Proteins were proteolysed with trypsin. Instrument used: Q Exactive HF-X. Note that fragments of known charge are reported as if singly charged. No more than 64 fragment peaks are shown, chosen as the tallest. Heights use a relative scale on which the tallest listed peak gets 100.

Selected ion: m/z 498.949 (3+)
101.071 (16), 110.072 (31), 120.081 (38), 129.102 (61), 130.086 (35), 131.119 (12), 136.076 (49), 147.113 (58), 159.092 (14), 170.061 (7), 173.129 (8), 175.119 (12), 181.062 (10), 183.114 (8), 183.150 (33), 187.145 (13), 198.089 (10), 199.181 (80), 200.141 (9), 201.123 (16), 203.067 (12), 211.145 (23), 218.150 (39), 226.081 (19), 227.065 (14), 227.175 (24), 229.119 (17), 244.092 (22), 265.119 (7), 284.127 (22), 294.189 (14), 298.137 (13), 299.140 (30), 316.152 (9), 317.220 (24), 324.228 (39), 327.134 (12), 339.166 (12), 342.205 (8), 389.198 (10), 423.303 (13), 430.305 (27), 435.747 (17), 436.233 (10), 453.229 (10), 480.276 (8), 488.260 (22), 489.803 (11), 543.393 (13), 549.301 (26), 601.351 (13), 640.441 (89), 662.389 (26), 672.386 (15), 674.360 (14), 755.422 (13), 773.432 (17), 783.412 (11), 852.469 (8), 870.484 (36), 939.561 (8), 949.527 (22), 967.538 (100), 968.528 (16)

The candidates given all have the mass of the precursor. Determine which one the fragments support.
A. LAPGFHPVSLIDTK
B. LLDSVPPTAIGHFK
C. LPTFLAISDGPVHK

B
b and y ions matched to peaks: 1 for A, 10 for B and 3 for C.

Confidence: 0.99
Identified fragments: 110.072 immonium H | 120.081 immonium F | 129.102 y1-H2O | 130.086 y1-NH3 | 147.113 y1 | 199.181 a2 | 227.175 b2 | 316.152 int. LDS | 342.205 b3 | 435.747 y8²⁺ | 488.260 y4 | 601.351 y5 | 672.386 y6 | 755.422 y7-H2O | 773.432 y7 | 852.469 y8-H2O | 870.484 y8 | 949.527 y9-H2O | 967.538 y9